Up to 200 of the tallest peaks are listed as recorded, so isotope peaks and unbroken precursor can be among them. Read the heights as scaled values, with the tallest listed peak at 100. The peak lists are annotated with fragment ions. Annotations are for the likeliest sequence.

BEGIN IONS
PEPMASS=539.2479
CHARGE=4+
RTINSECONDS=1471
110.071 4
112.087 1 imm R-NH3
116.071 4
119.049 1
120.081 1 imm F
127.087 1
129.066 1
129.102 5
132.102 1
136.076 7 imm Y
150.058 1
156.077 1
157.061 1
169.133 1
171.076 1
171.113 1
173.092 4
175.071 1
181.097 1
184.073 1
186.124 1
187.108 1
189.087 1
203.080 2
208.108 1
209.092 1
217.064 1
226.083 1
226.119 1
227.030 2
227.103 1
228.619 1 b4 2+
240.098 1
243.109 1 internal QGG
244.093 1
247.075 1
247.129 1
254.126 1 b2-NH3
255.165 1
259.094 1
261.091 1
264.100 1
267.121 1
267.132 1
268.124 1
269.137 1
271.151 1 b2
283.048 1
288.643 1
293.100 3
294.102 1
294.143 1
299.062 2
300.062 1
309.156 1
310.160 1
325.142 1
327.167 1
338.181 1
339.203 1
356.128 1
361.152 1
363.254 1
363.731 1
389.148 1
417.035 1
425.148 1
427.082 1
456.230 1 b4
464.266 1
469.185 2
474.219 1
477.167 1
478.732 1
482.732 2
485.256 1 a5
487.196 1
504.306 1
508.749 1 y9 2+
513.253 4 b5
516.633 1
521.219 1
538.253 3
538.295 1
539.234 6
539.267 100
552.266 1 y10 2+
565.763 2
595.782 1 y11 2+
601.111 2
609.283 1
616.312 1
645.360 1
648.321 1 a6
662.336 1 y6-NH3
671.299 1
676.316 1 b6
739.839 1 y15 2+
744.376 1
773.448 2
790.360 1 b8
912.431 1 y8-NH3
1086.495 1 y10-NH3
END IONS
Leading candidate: RNQGGYGGSSSSSSYGSGRRF - highly likely, 90%
PTMs: none
Monoisotopic mass: 2152.9635 Da
Error: -0.4 ppm
Intensity explained: 12%
Cleavages seen: 8 of 20
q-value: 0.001
Precursor neutral mass: 2152.962 Da

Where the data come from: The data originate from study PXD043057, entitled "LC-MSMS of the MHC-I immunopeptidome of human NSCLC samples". The sample was prepared from Homo sapiens. Sample details: material: lung tumor tissue; clinical group: non-small cell lung carcinoma; extract: MHC class I immunoprecipitation (W6/32), eluted peptides. The samples were not digested with a protease. The measurements were made on orbitrap.